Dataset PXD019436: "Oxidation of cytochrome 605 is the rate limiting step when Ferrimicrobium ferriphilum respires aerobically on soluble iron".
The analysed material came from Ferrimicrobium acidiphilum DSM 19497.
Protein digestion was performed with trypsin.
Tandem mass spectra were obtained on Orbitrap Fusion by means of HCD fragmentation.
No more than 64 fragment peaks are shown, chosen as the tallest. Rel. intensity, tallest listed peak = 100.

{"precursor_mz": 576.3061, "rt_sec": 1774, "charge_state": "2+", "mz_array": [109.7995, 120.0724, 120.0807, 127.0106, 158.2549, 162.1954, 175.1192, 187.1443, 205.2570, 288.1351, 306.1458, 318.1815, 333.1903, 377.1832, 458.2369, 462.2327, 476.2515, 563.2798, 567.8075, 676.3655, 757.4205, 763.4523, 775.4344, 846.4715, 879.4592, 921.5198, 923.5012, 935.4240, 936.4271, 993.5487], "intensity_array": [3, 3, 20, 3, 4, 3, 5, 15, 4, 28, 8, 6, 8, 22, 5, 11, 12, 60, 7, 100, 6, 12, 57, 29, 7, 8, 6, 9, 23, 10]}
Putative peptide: GTFAVLTETGR
Reliability: 99%
Mods: none | Calculated mass: 1150.5982 Da | Share of listed intensity explained: 78% | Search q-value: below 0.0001 | Precursor neutral mass: 1150.598 Da | Order taken from the database: G1-T2, T9-G10
Peak identities: imm(F) (120.0807), y1 (175.1192), b3-H2O (288.1351), b3 (306.1458), int. FAV (318.1815), y3 (333.1903), b4 (377.1832), b5-H2O (458.2369), y4 (462.2327), b5 (476.2515), y5 (563.2798), y6 (676.3655), y7-H2O (757.4205), y7 (775.4344), y8 (846.4715), y9 (993.5487)